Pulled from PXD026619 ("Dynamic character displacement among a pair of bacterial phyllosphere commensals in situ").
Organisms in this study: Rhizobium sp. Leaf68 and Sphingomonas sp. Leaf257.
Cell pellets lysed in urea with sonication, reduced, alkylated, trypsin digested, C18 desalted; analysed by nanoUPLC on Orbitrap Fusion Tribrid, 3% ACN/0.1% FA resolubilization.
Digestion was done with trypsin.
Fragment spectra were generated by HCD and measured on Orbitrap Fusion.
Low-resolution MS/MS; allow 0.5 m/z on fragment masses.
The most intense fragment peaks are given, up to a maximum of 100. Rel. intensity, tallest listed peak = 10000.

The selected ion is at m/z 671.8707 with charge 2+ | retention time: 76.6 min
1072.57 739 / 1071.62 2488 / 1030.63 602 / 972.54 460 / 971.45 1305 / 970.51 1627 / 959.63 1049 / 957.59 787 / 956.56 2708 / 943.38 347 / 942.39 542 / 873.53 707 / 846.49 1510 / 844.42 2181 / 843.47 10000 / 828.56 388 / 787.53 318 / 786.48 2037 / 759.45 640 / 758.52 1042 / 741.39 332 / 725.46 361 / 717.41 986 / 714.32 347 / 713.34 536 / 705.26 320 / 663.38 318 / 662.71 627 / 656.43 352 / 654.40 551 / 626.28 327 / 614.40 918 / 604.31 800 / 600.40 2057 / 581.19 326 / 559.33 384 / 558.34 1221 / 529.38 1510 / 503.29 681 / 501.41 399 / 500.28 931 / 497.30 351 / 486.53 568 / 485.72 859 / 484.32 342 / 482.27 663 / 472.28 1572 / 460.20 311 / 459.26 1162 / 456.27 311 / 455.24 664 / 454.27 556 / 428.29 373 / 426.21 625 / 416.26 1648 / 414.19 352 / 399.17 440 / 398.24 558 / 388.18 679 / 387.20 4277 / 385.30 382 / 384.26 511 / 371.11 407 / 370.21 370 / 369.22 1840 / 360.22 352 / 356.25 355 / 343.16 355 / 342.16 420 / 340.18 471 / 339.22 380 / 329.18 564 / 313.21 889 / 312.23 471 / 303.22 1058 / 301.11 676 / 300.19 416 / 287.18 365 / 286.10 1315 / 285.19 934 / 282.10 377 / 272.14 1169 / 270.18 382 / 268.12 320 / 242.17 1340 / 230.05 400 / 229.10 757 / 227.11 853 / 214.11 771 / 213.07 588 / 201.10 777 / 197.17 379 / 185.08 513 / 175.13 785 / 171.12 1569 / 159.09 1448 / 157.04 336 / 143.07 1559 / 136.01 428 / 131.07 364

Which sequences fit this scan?
TGLDLGDAALLQR, very high, 99%

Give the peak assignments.
175.13 [y1]; 303.22 [y2]; 416.26 [y3]; 529.38 [y4]; 600.40 [y5]; 786.48 [y7]; 843.47 [y8]; 956.56 [y9]; 1071.62 [y10]; 159.09 [b2]; 272.14 [b3]; 387.20 [b4]; 500.28 [b5]; 285.19 [y2-H2O]; 286.10 [y2-NH3]; 398.24 [y3-H2O]; 369.22 [b4-H2O]; 482.27 [b5-H2O]; 131.07 [a2]; 472.28 [a5]; 388.18 [b4 M+1]; 501.41 [b5 M+1]; 787.53 [y7 M+1]; 844.42 [y8 M+1]; 957.59 [y9 M+1]; 1072.57 [y10 M+1]

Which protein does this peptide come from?
Ubiquinone biosynthesis protein UbiH (NS258_11885, A0A147J7E3, Sphingomonas sanguinis), residues 321 to 333 (other genes whose proteins hold it: 1).